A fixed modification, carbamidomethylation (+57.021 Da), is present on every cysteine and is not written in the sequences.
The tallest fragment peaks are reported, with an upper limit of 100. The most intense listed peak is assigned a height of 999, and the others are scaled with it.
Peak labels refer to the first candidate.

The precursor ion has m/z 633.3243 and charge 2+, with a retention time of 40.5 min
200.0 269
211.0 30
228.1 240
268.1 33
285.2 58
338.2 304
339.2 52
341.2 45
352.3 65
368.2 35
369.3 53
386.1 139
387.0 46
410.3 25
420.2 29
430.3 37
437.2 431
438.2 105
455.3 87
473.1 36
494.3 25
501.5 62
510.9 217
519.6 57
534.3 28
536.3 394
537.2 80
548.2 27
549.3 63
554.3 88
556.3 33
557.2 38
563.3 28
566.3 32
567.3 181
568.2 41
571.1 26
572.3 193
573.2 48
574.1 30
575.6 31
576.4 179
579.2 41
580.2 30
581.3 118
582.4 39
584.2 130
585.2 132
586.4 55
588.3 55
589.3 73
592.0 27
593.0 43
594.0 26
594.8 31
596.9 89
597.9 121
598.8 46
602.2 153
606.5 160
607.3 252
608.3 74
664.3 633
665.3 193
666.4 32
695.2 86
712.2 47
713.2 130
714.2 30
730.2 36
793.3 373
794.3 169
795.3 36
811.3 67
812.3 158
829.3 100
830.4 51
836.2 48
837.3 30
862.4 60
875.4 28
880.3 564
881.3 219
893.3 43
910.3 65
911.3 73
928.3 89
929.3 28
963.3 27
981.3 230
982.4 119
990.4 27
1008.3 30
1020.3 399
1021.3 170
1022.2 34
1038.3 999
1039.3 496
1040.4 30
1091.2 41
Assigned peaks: 338.2 (y2) | 437.2 (y3) | 536.3 (y4) | 607.3 (y5) | 664.3 (y6) | 793.3 (y7) | 880.3 (y8) | 981.3 (y9) | 1038.3 (y10) | 576.4 (y11^2) | 228.1 (b2) | 285.2 (b3) | 386.1 (b4) | 473.1 (b5) | 602.2 (b6) | 730.2 (b8) | 829.3 (b9) | 928.3 (b10) | 420.2 (y3-17) | 589.3 (y5-18) | 862.4 (y8-18) | 963.3 (y9-18) | 510.9 (y10-18^2) | 211.0 (b2-17) | 268.1 (b3-17) | 584.2 (b6-18) | 585.2 (b6-17) | 712.2 (b8-18) | 713.2 (b8-17) | 811.3 (b9-18) | 812.3 (b9-17) | 911.3 (b10-17) | 200.0 (a2) | 387.0 (b4+i) | 438.2 (y3+i) | 537.2 (y4+i) | 586.4 (b6-17+i) | 608.3 (y5+i) | 665.3 (y6+i) | 714.2 (b8-17+i) | 794.3 (y7+i) | 830.4 (b9+i) | 881.3 (y8+i) | 929.3 (b10+i) | 982.4 (y9+i) | 1039.3 (y10+i)
Peptide matches: {"NLGTSEGAVVYR": "99%"}
Molecular formula: C54H88N16O19
Theoretical neutral mass: 1264.6412 Da
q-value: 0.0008
Species: Pseudomonas putida
Measured neutral mass: 1264.634 Da
Order taken from the database: Y11-R12

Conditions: The sample derives from Pseudomonas putida KT2440. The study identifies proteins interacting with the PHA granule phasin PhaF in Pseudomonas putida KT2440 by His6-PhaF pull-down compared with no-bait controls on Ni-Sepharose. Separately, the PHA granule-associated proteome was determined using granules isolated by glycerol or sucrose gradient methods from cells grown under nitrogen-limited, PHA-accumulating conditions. Conditions of this sample: strain: KT2440; material: PHA granules; medium: M63 nitrogen-limited minimal medium with 15 mM sodium octanoate; time: 24 hours; extract: glycerol gradient granule isolation. Proteins were subjected to digestion with trypsin. Instrument = LTQ Orbitrap Velos; fragmentation = CID. Fragment tolerance: 0.5 m/z.